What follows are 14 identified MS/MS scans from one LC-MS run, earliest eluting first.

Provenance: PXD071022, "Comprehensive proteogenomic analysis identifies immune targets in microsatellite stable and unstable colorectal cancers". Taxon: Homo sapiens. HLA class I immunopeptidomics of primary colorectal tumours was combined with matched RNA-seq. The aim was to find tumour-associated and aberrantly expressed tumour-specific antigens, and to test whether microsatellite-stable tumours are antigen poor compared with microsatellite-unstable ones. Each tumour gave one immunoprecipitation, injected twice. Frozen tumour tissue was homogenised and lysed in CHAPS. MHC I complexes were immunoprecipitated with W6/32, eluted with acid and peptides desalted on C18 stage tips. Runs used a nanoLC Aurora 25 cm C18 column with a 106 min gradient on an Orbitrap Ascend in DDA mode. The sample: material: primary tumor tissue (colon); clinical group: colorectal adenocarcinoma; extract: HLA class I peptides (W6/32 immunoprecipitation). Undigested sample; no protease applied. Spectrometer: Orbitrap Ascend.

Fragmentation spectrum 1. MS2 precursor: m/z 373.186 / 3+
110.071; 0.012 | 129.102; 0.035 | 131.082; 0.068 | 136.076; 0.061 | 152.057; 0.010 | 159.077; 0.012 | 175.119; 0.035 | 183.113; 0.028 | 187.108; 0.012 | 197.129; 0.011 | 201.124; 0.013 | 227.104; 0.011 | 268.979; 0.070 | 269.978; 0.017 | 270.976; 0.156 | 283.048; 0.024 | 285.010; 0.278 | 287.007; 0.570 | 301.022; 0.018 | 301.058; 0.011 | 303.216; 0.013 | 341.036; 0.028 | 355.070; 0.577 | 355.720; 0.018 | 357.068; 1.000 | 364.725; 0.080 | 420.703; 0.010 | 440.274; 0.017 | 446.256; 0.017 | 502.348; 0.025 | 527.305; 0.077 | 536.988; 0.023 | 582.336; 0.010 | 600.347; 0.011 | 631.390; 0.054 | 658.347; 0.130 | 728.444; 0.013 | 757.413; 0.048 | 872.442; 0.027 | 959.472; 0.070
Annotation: immonium H (110.071), a2 (131.082), b2 (159.077), y1 (175.119), y2 (303.216), y3 (440.274), y4 (527.305), y5 (658.347), y6 (757.413), y7 (872.442), y8 (959.472)
Candidate sequences:
#1 SASDVMSHKR, probability 90%

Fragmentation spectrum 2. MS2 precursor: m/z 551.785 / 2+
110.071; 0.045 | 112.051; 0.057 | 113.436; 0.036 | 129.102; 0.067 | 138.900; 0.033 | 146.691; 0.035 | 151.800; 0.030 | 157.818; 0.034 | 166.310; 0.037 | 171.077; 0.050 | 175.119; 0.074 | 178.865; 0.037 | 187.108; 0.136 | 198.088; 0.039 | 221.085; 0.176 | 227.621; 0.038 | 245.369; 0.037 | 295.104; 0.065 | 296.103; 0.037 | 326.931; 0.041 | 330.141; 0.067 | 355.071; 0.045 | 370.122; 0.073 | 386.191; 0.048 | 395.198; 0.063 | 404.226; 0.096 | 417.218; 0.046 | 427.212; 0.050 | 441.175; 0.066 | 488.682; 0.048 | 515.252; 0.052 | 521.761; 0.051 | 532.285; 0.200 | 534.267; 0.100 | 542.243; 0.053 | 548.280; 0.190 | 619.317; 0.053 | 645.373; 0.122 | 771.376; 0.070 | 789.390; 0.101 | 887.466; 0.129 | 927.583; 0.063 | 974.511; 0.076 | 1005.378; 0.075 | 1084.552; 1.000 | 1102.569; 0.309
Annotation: y1 (175.119), b2-H2O (198.088), b3 (330.141), y3 (404.226), b4-NH3 (441.175), y4-NH3 (515.252), y4 (532.285), y5 (645.373), y7 (887.466), y8 (974.511), parent (1102.569)
Candidate sequences:
#1 QSNQIQTQR, probability 99%

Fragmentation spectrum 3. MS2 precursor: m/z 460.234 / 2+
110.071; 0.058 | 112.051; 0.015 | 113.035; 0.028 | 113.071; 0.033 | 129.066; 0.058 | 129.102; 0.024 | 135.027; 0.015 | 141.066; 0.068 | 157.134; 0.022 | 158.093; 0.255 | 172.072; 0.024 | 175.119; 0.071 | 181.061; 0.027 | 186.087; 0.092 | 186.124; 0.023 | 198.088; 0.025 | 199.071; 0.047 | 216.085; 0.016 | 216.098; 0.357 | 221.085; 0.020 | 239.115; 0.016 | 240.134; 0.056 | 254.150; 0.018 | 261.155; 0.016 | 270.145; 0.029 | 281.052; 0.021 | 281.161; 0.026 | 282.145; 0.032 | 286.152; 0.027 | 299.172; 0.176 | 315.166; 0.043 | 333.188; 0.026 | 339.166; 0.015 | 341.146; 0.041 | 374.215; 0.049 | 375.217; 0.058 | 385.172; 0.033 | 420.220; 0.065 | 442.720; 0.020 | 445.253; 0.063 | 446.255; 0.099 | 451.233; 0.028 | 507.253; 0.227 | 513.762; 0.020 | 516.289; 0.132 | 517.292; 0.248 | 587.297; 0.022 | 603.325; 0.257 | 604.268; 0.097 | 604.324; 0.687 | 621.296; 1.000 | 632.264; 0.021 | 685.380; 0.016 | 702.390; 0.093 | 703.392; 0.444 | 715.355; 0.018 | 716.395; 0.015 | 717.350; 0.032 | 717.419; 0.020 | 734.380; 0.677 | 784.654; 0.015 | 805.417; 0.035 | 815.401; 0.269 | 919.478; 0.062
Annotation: a2 (158.093), y1 (175.119), b2 (186.087), b3-H2O (281.161), b3-NH3 (282.145), b3 (299.172), y3 (333.188), y4 (420.220), parent-H2O²⁺ (451.233), y5 (507.253), y6-NH3 (604.268), y6 (621.296), y7-NH3 (717.350), y7 (734.380), y8 (805.417)
Candidate sequences:
#1 NAINSSTGR, probability 99%
Probable co-eluting peptide: TNVSAAAQR [z=2] - b2 (216.098), b3 (315.166), y3 (374.215), y4 (445.253), y5 (516.289), y6 (603.325), y7 (702.390)

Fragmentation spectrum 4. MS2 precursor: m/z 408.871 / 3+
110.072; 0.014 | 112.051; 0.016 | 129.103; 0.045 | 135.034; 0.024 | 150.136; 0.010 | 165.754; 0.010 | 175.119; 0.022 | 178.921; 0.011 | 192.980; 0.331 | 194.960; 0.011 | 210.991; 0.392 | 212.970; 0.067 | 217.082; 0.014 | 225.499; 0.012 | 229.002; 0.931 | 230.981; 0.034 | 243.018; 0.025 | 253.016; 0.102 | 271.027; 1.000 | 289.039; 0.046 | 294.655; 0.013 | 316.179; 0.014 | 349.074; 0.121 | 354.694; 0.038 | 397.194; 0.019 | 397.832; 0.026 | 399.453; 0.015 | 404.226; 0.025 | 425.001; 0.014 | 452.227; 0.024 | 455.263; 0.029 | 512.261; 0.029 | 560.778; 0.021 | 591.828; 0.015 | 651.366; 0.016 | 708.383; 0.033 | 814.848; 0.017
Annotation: y1 (175.119), y6²⁺ (354.694), y7²⁺ (404.226), y3 (452.227), y9²⁺ (512.261), y10-NH3²⁺ (560.778), y5 (651.366), y6 (708.383)
Candidate sequences:
#1 SNTDVGAKNYR, probability 90%

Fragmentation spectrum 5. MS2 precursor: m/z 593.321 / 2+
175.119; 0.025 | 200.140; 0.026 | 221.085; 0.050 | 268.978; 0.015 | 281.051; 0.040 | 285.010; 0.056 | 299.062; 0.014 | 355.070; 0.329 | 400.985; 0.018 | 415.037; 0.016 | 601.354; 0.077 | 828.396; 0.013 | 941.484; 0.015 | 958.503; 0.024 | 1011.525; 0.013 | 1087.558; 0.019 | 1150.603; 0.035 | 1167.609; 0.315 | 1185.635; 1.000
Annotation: y1 (175.119), a2 (200.140), y5 (601.354), y7-NH3 (828.396), y8-NH3 (941.484), y8 (958.503), b9 (1011.525), parent (1185.635)
Candidate sequences:
#1 QVIEDNGVRR, probability 90%

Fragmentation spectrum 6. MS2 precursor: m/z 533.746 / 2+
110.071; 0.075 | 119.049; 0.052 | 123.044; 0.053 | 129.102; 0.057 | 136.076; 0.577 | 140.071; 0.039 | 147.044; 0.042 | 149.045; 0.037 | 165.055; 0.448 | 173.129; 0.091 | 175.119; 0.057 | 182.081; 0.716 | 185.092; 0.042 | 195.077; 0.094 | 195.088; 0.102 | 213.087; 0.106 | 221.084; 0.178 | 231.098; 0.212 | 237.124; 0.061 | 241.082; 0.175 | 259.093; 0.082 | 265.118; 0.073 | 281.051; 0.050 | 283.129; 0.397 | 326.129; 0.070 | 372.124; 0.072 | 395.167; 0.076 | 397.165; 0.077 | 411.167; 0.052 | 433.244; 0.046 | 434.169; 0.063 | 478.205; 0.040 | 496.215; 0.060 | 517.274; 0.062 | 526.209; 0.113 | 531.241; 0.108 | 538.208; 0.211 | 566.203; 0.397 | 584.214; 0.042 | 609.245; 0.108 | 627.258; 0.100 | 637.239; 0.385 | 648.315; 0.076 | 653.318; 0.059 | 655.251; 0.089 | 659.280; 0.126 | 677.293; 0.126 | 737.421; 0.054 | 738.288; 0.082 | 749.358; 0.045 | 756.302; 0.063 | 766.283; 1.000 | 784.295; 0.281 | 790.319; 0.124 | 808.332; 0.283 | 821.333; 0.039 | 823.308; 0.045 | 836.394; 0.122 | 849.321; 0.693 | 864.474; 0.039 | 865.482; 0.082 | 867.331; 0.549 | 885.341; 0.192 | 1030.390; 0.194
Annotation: y1 (175.119), b2-H2O (213.087), b2 (231.098), y4 (517.274), y5 (648.315), y6 (749.358), y7 (836.394)
Candidate sequences:
#1 ETSTMNIDR, probability 90%
Probable co-eluting peptide: EEMGHAETY [z=2] - y1 (182.081), b2 (259.093), y2 (283.129), b5 (584.214), b6 (655.251), y6 (677.293), b7 (784.295), y7 (808.332), b8 (885.341)

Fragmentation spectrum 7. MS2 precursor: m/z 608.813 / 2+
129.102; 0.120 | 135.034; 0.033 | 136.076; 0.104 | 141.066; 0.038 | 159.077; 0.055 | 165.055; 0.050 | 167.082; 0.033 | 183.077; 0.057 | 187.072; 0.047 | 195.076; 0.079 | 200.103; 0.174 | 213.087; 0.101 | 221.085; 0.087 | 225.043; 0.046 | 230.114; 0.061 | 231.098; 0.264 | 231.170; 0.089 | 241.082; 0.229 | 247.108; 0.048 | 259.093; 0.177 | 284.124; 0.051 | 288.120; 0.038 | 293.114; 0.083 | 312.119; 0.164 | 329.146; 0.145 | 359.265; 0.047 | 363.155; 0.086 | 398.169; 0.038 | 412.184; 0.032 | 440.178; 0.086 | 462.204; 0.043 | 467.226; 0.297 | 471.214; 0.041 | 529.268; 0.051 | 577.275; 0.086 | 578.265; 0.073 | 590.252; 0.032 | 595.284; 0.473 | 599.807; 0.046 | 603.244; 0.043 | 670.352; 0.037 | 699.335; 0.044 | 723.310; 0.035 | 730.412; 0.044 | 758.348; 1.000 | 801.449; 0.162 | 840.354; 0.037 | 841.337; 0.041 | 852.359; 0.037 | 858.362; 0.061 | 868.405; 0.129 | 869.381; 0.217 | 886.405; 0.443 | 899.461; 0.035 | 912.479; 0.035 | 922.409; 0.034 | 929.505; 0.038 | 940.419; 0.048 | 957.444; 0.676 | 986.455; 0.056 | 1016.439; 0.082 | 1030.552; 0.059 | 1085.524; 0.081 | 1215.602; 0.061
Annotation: a2 (159.077), b2 (187.072), y2 (231.170), b3 (288.120), y3 (359.265), b4-H2O (398.169), parent-H2O²⁺ (599.807), y6 (730.412), y7 (801.449), b8-H2O (840.354), b8-NH3 (841.337), b8 (858.362), y8-NH3 (912.479), y8 (929.505), b9 (986.455), y9 (1030.552), b10 (1085.524)
Candidate sequences:
#1 GETQANQEKVL, probability 90%
Probable co-eluting peptide: EEAQYQREY [z=2] - b2 (259.093), y3 (467.226), y4 (595.284), y5 (758.348), y6 (886.405), y7 (957.444)

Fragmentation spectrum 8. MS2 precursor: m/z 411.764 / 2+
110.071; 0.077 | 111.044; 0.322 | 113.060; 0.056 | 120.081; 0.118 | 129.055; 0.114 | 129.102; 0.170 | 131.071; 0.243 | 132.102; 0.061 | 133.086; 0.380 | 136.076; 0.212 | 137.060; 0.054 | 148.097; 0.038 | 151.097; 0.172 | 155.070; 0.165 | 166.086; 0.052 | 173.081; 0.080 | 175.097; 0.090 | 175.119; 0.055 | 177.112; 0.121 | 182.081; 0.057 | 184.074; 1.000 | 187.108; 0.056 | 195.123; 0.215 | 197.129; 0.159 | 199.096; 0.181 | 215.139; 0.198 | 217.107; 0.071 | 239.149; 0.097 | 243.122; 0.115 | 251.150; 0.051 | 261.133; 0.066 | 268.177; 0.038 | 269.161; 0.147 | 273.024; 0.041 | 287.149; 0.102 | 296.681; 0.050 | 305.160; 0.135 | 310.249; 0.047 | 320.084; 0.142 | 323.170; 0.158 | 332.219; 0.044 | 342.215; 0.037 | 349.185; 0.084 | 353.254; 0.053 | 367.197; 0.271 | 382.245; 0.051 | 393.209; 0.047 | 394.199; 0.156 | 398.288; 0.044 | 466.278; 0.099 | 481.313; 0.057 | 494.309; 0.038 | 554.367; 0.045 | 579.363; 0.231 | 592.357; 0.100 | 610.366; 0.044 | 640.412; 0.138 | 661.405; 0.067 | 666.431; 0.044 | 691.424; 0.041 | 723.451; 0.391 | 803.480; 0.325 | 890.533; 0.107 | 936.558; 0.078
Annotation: immonium H (110.071), a2 (129.102), y1 (132.102), y2-H2O (251.150), y2 (269.161), b4 (342.215), y3 (382.245), y4 (481.313), b6 (554.367), y6 (666.431), b7 (691.424), y7 (723.451)
Candidate sequences:
#1 VGGKVIHL, probability 90%

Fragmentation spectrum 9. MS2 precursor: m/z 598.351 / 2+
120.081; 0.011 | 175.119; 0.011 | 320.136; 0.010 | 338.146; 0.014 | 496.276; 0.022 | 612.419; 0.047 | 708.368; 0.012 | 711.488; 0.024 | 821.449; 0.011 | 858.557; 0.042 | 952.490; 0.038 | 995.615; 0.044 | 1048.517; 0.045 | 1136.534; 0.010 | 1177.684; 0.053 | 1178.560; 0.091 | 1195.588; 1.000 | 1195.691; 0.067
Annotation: immonium F (120.081), y1 (175.119), b3-H2O (320.136), b3 (338.146), y5 (612.419), y6 (711.488), y7 (858.557), y8 (995.615), parent (1195.691)
Candidate sequences:
#1 EAHFVPLVKR, probability 90%

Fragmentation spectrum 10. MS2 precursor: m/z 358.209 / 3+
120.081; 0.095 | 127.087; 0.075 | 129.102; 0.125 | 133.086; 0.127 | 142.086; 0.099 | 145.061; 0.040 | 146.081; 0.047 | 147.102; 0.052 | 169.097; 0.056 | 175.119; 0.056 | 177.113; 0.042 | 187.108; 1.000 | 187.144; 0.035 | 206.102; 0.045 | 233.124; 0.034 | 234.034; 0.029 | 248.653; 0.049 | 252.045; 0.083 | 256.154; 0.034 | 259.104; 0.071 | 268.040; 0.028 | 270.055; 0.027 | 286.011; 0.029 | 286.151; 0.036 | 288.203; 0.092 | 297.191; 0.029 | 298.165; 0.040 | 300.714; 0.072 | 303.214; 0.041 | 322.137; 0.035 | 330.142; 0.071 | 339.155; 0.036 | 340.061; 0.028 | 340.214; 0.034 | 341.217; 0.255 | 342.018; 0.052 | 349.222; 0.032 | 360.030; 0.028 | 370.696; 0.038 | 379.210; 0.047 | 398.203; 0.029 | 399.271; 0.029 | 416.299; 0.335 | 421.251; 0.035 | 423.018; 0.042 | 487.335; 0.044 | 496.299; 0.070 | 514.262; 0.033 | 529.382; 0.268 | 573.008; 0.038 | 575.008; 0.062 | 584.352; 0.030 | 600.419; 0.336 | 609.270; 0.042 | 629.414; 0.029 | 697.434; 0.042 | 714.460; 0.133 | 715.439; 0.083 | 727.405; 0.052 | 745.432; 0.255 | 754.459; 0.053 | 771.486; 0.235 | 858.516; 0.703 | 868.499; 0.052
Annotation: int. SG (145.061), a2 (187.108), int. SGN (259.104), y2 (288.203), y5²⁺ (300.714), int. SGNA (330.142), y6-NH3²⁺ (349.222), y3-NH3 (399.271), y3 (416.299), y8-NH3²⁺ (421.251), y4 (529.382), y5 (600.419), y6-NH3 (697.434), y6 (714.460), y7-NH3 (754.459), y7 (771.486), y8 (858.516)
Candidate sequences:
#1 DVSGNAIKRL, probability 99%

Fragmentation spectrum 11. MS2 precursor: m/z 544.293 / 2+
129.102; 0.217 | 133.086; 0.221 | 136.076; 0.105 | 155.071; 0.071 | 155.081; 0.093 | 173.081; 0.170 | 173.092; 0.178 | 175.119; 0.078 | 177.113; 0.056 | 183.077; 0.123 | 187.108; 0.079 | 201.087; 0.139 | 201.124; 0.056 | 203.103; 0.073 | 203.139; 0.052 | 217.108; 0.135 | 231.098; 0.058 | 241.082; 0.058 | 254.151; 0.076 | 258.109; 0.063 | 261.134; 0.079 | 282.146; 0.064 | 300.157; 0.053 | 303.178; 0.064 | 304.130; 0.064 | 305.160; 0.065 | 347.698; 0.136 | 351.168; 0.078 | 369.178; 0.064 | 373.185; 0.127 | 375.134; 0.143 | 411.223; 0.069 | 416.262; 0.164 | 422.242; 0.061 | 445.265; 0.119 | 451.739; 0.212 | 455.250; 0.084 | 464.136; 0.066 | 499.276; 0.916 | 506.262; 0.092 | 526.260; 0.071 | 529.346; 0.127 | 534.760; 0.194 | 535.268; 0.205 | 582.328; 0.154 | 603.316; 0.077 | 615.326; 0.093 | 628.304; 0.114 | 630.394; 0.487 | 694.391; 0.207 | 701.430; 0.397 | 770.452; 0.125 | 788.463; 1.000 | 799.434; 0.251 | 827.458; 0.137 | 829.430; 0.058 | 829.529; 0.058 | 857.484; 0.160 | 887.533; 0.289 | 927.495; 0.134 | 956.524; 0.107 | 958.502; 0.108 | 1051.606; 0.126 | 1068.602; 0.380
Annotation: b8-H2O²⁺ (455.250), b4 (506.262), y6 (582.328), b5 (603.316), b7 (799.434), b8 (927.495)
Candidate sequences:
#1 KEFTPPVQAA, probability 90%
Probable co-eluting peptide: EAVSATIIQR [z=2] - y1 (175.119), b2 (201.087), b3 (300.157), y2 (303.178), y3 (416.262), y4 (529.346), y5 (630.394), y6 (701.430), y7 (788.463), y8 (887.533)

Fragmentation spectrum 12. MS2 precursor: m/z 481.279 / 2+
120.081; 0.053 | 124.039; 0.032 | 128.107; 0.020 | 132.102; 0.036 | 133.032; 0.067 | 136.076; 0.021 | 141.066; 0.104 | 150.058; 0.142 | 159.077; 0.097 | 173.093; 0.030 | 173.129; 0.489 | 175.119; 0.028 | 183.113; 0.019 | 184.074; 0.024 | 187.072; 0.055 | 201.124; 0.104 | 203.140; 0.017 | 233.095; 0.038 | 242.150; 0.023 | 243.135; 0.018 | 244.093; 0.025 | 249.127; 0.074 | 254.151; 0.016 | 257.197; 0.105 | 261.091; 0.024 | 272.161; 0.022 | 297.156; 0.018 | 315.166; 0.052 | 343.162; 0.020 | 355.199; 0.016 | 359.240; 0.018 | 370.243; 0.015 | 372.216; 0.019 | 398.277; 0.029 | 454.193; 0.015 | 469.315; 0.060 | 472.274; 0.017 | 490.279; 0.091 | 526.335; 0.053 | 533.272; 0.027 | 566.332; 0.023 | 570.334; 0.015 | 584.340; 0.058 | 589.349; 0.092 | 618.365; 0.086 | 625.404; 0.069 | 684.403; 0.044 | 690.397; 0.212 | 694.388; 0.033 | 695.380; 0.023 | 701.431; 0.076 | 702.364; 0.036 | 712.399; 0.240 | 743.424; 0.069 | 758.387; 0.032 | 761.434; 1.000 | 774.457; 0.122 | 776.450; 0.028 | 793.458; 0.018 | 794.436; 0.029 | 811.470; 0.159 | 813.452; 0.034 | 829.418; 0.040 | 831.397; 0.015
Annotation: int. AT (173.093), a2 (173.129), y1 (175.119), b2-H2O (183.113), b2 (201.124), b3-H2O (254.151), b3 (272.161), b4-H2O (355.199), y3 (359.240), y7-H2O²⁺ (372.216), b5 (472.274), y4 (490.279), y5 (589.349), y6 (690.397), y7-H2O (743.424), y7 (761.434)
Candidate sequences:
#1 TVATVMALR, probability 99%
Probable co-eluting peptide: GEGVKLQVM [z=2] - y1 (150.058), b2 (187.072), b3 (244.093), y2 (249.127), b4 (343.162), b6 (584.340), y5 (618.365), b7 (712.399), y7 (774.457), b8 (811.470)

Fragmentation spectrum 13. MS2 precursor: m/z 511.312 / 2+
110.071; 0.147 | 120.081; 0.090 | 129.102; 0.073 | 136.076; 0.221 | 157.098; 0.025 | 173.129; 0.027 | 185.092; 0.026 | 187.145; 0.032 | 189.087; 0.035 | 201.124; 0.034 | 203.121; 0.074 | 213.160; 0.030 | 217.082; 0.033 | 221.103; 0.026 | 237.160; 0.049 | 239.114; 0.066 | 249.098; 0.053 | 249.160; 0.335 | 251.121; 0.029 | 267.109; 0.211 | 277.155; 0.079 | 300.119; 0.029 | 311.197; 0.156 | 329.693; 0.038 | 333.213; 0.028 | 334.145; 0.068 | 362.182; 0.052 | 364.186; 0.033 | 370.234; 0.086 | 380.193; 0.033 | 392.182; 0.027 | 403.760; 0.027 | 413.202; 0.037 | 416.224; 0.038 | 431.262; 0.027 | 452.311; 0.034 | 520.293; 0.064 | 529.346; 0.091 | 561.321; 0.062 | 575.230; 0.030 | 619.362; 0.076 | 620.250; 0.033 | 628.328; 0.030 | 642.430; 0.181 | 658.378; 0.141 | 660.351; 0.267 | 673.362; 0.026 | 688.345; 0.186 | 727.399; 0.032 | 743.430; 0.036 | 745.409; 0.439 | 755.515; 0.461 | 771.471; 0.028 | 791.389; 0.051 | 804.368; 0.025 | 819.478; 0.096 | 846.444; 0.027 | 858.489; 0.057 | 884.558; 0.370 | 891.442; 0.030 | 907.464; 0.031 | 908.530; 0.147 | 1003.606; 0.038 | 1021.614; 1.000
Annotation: immonium H (110.071), a2 (239.114), b2-H2O (249.098), b2 (267.109), b3-H2O (362.182), b3 (380.193), y4 (529.346), y5 (642.430), y6 (755.515), y7 (884.558), parent (1021.614)
Candidate sequences:
#1 HELILQRL, probability 99%

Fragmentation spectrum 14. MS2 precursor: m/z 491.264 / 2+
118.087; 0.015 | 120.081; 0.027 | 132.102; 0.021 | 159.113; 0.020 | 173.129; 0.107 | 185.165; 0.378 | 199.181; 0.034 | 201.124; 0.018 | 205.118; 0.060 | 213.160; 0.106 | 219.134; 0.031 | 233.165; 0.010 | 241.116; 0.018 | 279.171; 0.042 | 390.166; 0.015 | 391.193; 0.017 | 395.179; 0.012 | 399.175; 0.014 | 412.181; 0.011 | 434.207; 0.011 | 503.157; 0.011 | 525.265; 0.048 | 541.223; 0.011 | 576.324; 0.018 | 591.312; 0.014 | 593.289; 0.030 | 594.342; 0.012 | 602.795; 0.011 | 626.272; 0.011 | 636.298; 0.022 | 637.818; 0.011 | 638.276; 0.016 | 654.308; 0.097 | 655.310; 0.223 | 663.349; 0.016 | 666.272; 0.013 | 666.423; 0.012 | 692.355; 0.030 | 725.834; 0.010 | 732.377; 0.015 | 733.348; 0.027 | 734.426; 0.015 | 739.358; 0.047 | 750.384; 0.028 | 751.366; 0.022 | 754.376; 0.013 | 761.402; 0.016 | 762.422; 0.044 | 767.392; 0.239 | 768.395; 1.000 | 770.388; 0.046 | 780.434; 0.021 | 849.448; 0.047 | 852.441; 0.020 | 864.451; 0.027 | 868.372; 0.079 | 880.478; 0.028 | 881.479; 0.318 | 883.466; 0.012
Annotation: y1 (118.087), y6 (654.308), b7 (767.392), b8 (864.451), y8 (880.478)
Candidate sequences:
#1 TLLNGHMPV, probability 90%